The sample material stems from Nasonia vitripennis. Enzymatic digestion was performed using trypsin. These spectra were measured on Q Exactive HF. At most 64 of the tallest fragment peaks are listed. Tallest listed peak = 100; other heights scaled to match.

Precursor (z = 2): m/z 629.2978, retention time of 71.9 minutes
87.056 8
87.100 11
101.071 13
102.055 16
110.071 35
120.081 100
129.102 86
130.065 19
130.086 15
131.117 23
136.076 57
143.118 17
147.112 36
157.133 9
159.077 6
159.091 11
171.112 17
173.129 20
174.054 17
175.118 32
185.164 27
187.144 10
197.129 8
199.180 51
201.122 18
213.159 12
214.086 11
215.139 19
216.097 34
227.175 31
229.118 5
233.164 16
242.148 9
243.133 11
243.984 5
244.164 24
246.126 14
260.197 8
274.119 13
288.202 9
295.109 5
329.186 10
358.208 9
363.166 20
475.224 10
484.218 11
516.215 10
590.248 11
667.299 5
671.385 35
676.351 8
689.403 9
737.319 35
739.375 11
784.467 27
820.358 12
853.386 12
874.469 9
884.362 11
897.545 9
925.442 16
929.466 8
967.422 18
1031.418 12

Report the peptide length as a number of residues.
A total of 10 residues.

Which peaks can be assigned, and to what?
87.056 immonium N, 102.055 immonium E, 120.081 immonium F, 175.118 y1, 199.180 a2, 227.175 b2, 475.224 y4, 484.218 y8-CH4SO 2+, 516.215 y8 2+, 590.248 y5, 737.319 y6, 820.358 y7-CH4SO, 884.362 y7, 967.422 y8-CH4SO, 1031.418 y8

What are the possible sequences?
1. LLFM[Oxidation]FDENGR [confident]